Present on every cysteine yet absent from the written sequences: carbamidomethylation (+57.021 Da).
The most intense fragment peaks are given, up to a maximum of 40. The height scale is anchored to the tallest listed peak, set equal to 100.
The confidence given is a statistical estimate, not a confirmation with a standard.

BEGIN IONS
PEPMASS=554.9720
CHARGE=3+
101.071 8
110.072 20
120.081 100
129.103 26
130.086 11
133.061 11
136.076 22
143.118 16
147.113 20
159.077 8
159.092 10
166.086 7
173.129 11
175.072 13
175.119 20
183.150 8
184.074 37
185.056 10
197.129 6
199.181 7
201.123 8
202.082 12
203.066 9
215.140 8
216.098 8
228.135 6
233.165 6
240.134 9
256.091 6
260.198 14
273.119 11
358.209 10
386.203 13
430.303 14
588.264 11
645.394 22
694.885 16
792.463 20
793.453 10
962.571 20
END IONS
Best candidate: DSASNLLGLFSQGIIK
Est. probability: 99%
Other possibilities: none
Modified residues: none
Formula: C74H123N19O24
Theoretical neutral mass: 1661.8988 Da
Bonds covered: 8 of 15
From protein: Uncharacterized protein (NCU00372, Q7RYT7)
Location: 555-570
Neutral mass: 1661.894 Da
Order not shown by the fragments: D1-S2, A3-L6, G8-L9, S11-Q12, G13-I14
Peak assignments: 147.113 (y1 +K); 260.198 (y2 +I); 430.303 (y4 +GI); 645.394 (y6 +SQ); 792.463 (y7 +F); 962.571 (y9 +GL); 203.066 (b2 +DS); 588.264 (b6); 129.103 (y1-H2O); 130.086 (y1-NH3); 185.056 (b2-H2O); 256.091 (b3-H2O); 175.072 (a2); 159.077 (internal SA); 184.074 (internal SN-H2O); 202.082 (internal SN); 216.098 (internal SQ); 228.135 (internal NL); 273.119 (internal ASN); 386.203 (internal ASNL); 101.071 (immonium Q); 120.081 (immonium F)

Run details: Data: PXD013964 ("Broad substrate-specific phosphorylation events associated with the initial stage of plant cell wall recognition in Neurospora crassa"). The sample material stems from Neurospora crassa. Sample conditions: strain: FGSC 2489; genotype: wild type; medium: Vogel's salts, pre-grown on 2% sucrose; treatment: D-galacturonic acid + L-rhamnose; dose: 1 mM each; time: 2 minute. Cleaved with trypsin. Which instrument? Q Exactive.